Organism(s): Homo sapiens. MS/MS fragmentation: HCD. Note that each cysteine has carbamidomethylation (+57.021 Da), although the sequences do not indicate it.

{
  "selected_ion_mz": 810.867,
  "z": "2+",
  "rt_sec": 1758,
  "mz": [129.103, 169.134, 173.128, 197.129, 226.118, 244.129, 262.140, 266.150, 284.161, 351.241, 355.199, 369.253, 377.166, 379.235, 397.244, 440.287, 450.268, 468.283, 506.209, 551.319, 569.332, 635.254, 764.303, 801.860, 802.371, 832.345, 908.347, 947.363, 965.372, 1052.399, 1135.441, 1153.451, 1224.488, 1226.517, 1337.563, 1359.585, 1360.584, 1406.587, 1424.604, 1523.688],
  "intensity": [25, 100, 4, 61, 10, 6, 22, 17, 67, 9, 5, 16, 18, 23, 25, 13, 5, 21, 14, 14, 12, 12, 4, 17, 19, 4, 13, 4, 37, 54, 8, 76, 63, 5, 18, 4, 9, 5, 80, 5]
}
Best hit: PVSLATSGGSEEEDKD (0.99)
Modifications: none; Elemental formula: C65H105N17O31; Monoisotopic mass: 1619.7162 Da; Cleavages seen: 13 of 15; From protein: Tubulinyl-Tyr carboxypeptidase 2 (VASH2, Q86V25); Precursor neutral mass: 1619.719 Da
Identified fragments: 169.134: a2, 197.129: b2, 244.129: y2-H2O, 262.140: y2, 266.150: b3-H2O, 284.161: b3, 369.253: a4, 377.166: y3, 379.235: b4-H2O, 397.244: b4, 440.287: a5, 450.268: b5-H2O, 468.283: b5, 506.209: y4, 551.319: b6-H2O, 569.332: b6, 635.254: y5, 764.303: y6, 801.860: p-H2O++, 908.347: y8, 947.363: y9-H2O, 965.372: y9, 1052.399: y10, 1135.441: y11-H2O, 1153.451: y11, 1224.488: y12, 1337.563: y13, 1359.585: b14, 1406.587: y14-H2O, 1424.604: y14, 1523.688: y15